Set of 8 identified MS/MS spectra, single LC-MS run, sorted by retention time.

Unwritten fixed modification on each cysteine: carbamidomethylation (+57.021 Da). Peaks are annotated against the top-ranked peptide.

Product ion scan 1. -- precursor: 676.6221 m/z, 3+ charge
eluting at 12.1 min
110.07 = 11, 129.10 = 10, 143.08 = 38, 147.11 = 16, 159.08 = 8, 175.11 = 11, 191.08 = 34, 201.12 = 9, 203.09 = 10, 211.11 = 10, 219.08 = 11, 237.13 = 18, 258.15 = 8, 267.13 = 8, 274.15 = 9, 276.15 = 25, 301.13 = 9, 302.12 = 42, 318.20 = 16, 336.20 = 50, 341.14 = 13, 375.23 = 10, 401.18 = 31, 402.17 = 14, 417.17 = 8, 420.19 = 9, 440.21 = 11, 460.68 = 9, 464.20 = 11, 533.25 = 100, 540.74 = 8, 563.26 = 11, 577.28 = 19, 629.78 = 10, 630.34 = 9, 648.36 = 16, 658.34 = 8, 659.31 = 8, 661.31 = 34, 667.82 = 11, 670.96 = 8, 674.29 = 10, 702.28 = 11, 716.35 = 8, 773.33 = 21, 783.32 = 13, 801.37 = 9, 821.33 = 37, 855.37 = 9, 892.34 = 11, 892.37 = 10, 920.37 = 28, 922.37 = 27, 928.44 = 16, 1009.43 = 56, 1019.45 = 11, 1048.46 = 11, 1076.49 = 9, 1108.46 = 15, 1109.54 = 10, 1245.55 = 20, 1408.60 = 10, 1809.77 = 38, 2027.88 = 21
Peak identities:
110.07,imm. H
191.08,a2
219.08,b2
237.13,HV internal
267.13,y4^2
302.12,b3-H2O
402.17,y6-H2O^2
460.68,b7^2
533.25,y4
661.31,y5
670.96,precursor-NH3^3
773.33,y12^2
783.32,b6
821.33,y6
892.37,a7
920.37,b7
922.37,y7
1009.43,y8
1019.45,b8
1245.55,y10
1408.60,y11
1809.77,y14
Rank 1: SMTYHYHVSTCQPTCR
Assignment confidence: 99%
Alternatives: n/a
Share of listed intensity explained: 50%
Bond coverage: 10 of 15
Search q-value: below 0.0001
Observed mass: 2026.844 Da

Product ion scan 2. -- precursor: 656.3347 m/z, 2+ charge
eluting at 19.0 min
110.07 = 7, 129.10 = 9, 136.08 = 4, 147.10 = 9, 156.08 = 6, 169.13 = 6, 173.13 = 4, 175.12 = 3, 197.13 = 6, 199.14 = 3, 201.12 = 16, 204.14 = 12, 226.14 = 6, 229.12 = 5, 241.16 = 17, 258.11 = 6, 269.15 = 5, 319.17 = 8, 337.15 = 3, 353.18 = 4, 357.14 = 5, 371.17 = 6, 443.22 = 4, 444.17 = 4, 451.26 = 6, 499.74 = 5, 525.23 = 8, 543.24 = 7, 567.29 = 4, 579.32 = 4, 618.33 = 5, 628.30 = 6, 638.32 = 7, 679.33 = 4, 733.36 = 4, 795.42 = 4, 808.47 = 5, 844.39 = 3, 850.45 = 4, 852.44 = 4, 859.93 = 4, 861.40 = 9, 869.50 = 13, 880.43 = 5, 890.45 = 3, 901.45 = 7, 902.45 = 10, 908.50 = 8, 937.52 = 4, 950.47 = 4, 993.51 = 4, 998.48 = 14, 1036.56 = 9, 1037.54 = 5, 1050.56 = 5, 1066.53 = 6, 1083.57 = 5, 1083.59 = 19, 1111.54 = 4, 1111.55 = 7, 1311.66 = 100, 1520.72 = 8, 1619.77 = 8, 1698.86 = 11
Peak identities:
129.10,y1-H2O
204.14,y2
319.17,y3
579.32,y5
733.36,b6
880.43,b7
993.51,b8
Rank 1: KDFLDNFLDGK
Assignment confidence: 90%
Alternatives: n/a
Share of listed intensity explained: 9%
Bond coverage: 4 of 10
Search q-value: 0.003
Observed mass: 1310.655 Da

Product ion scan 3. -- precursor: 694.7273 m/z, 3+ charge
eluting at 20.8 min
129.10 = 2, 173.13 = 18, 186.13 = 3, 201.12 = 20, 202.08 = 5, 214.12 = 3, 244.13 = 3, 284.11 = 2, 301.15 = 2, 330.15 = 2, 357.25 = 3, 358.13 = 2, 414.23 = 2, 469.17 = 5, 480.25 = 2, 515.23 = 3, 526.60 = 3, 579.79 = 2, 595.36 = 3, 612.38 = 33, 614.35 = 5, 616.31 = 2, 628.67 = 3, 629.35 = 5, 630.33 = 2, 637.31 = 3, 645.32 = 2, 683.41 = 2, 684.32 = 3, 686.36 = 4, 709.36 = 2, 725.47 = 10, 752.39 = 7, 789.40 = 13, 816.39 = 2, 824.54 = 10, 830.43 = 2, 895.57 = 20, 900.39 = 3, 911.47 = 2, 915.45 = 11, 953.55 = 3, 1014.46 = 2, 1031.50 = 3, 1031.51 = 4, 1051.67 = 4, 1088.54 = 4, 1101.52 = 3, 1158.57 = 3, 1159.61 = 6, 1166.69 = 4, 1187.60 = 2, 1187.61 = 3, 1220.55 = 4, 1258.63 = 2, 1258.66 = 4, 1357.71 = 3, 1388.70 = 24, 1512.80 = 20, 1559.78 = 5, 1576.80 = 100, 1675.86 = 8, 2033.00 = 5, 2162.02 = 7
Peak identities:
301.15,QTA internal
414.23,b7-H2O^2
595.36,y5-NH3
612.38,y5
725.47,y6
824.54,y7
895.57,y8
1031.51,b9
1051.67,y10
1088.54,b10
1159.61,a11
1166.69,y11
1187.60,b11
1258.63,b12
1357.71,b13
Rank 1: TTRKEQTADGVAVIPVLQR
Assignment confidence: 90%
Alternatives: n/a
Share of listed intensity explained: 24%
Bond coverage: 7 of 18
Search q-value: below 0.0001
Observed mass: 2081.160 Da

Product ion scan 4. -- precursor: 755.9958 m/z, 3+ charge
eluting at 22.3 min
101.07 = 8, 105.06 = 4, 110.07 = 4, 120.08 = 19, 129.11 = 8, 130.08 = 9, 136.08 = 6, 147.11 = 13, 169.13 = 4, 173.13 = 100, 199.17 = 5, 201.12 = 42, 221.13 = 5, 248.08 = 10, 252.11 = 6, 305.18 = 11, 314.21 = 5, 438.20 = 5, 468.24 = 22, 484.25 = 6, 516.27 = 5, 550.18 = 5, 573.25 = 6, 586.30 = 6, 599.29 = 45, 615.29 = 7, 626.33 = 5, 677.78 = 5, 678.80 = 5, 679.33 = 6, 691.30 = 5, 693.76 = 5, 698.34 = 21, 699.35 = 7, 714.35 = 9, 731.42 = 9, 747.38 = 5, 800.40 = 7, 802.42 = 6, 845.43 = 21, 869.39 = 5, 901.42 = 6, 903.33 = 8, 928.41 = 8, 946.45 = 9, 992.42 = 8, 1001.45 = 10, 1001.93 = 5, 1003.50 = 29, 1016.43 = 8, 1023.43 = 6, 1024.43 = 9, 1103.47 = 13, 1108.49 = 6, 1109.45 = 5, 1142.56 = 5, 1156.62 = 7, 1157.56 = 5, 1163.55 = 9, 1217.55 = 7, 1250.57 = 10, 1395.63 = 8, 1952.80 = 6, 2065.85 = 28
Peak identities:
110.07,imm. H
120.08,imm. F
130.08,y1-NH3
136.08,imm. Y
173.13,a2
201.12,b2
252.11,NH internal
305.18,y3
314.21,b3
468.24,y4
573.25,y10-H2O^2
599.29,y5
698.34,y6
845.43,y7
1003.50,y9
1016.43,b9
1024.43,y18-H2O^2
1103.47,b10
1250.57,y11
1952.80,y17
2065.85,y18
Rank 1: TVLM(ox)NHCSGSCGTFVMYSAK
Assignment confidence: 99%
Alternatives: n/a
Share of listed intensity explained: 59%
Bond coverage: 10 of 19
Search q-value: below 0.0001
Observed mass: 2264.966 Da

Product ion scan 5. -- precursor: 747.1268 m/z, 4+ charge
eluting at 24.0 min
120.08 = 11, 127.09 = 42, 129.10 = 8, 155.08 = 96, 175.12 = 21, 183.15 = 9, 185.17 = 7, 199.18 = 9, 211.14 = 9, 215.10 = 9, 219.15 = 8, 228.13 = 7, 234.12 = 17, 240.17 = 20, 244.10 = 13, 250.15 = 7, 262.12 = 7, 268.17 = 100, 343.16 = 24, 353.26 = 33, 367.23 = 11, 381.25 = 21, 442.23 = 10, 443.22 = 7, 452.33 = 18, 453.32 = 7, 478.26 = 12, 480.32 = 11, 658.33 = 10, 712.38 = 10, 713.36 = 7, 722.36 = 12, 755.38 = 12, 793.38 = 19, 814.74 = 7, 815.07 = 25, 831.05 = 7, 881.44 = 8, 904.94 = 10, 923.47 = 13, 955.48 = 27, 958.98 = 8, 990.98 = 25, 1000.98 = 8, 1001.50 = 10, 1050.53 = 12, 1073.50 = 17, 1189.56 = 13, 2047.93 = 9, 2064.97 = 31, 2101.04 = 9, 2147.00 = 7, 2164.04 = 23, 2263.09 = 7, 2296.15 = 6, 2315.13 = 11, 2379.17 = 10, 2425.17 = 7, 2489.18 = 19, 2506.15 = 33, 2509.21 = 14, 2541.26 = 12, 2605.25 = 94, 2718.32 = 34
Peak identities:
120.08,imm. F
127.09,a2
155.08,b2
175.12,y1
183.15,PL-CO internal
211.14,PL internal
215.10,DV internal
228.13,VQ internal
240.17,a3
268.17,b3
353.26,a4
381.25,b4
442.23,VQDV internal
480.32,b5
713.36,y11^2
793.38,y19^3
1073.50,y17-H2O^2
1189.56,y19^2
2047.93,y16-NH3
2064.97,y16
2147.00,y17-NH3
2164.04,y17
2263.09,y18
2489.18,y20-NH3
2506.15,y20
2541.26,y21-CH4SO
2605.25,y21
2718.32,y22
Rank 1: GPLLVQDVVFTDEM(ox)AHFDRERIPER
Assignment confidence: 90%
Alternatives: n/a
Share of listed intensity explained: 64%
Bond coverage: 10 of 24
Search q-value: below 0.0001
Observed mass: 2984.478 Da

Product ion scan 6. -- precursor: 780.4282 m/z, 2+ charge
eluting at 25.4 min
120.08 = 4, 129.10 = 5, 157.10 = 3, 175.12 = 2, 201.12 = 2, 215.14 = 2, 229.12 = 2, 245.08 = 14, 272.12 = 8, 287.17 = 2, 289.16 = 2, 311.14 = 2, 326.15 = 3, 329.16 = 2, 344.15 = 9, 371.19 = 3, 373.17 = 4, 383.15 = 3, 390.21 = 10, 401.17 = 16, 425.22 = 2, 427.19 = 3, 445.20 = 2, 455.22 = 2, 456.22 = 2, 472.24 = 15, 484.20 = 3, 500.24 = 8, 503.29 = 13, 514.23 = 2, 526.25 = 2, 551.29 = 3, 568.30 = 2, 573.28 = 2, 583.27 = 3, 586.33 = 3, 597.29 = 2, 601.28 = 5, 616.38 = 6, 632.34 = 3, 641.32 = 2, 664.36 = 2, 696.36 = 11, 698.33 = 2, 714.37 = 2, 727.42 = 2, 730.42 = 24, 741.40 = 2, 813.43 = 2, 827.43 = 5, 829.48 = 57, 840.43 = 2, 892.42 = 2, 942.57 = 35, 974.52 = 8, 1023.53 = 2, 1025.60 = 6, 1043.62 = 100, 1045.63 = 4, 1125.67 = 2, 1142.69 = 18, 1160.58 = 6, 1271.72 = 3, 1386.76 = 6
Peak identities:
120.08,imm. F
175.12,y1
215.14,b2
551.29,y5
586.33,b5
664.36,y11-H2O^2
827.43,y7
974.52,y8
1160.58,y9
Rank 1: ITGKWFYIASAFR
Assignment confidence: 90%
Alternatives: n/a
Share of listed intensity explained: 7%
Bond coverage: 6 of 12
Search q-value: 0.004
Observed mass: 1558.842 Da

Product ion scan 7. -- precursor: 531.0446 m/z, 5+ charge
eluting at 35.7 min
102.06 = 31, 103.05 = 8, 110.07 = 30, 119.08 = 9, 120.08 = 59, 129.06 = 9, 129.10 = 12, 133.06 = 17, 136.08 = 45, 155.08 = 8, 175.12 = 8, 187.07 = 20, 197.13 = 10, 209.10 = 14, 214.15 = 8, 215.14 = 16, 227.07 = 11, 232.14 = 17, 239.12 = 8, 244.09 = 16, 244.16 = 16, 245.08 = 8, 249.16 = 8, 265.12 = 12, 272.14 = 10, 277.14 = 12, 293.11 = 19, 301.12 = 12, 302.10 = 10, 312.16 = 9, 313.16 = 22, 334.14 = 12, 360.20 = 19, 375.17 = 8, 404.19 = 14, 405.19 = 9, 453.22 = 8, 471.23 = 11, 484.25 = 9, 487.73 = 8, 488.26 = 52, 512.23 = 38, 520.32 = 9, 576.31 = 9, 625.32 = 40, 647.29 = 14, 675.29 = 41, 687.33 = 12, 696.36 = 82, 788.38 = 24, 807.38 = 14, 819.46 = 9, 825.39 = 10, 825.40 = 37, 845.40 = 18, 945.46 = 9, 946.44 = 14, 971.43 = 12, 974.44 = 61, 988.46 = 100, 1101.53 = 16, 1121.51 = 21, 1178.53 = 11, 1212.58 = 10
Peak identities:
102.06,imm. E
110.07,imm. H
120.08,imm. F
136.08,imm. Y
175.12,y1
187.07,GE internal
209.10,AH internal
227.07,ED-H2O internal
232.14,y2
244.09,DQ internal
245.08,ED internal
293.11,YE internal
302.10,GED internal
313.16,y5^2
334.14,GEF internal
360.20,y3
375.17,b3
404.19,y7-H2O^2
471.23,y4-NH3
487.73,b8^2
488.26,y4
512.23,b4
625.32,y5
647.29,a5
675.29,b5
696.36,y6
788.38,b6
807.38,y7-H2O
825.40,y7
845.40,b7
971.43,y8-NH3
974.44,b8
988.46,y8
1101.53,y9
1121.51,b9
1178.53,b10
1212.58,y10-NH3
Rank 1: TCLHYLGEFGEDQIYEAHQQGR
Assignment confidence: 99%
Alternatives: n/a
Share of listed intensity explained: 78%
Bond coverage: 17 of 21
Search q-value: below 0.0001
Observed mass: 2650.187 Da

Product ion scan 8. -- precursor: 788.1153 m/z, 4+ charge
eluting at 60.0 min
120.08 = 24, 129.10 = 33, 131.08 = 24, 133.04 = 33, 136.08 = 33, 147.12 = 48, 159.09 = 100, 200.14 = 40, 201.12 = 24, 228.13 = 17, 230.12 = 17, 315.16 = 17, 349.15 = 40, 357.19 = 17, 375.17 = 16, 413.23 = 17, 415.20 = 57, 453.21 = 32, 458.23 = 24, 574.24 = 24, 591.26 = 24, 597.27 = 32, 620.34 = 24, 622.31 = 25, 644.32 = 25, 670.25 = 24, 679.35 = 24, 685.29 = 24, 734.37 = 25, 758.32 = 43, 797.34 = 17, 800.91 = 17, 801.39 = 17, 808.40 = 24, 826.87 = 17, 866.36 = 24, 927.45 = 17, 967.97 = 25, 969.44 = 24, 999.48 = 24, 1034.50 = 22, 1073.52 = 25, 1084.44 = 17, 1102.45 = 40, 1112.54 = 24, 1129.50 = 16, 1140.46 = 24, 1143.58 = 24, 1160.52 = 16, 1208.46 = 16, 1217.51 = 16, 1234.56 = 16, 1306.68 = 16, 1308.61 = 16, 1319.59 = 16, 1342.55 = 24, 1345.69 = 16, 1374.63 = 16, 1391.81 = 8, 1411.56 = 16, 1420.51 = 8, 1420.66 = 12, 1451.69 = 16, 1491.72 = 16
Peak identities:
129.10,y1-H2O
133.04,imm. C(cam)
136.08,imm. Y
159.09,imm. W
201.12,a2
315.16,y7^3
349.15,ANY internal
415.20,b3
620.34,y5
967.97,y16^2
1084.44,b9-H2O
1102.45,b9
1143.58,y9
1420.66,y11
1491.72,y12
Rank 1: LDWLDDPCSLNIESANYAEHWCSLLK
Assignment confidence: 90%
Alternatives: n/a
Share of listed intensity explained: 32%
Bond coverage: 8 of 25
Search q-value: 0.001
Observed mass: 3148.432 Da

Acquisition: Species listed for the study: Homo sapiens and Trypanosoma cruzi cruzi. The study develops an affinity chromatography protocol to deplete glycoproteins, albumin and immunoglobulins from mucinous pseudomyxoma peritonei tumours so that their proteome can be measured. Soft and hard mucin samples from low- and high-grade tumours were compared with control appendix and normal colon tissue by SWATH label-free quantification. Mucin homogenised, Con A then albumin/IgG depletion columns, acetone precipitation, EasyPep trypsin digestion; nanoLC on TripleTOF 6600+, pooled DDA runs for spectral library, samples by SWATH DIA. The peptides result from digestion with trypsin. Note that the instrument was TripleTOF 6600.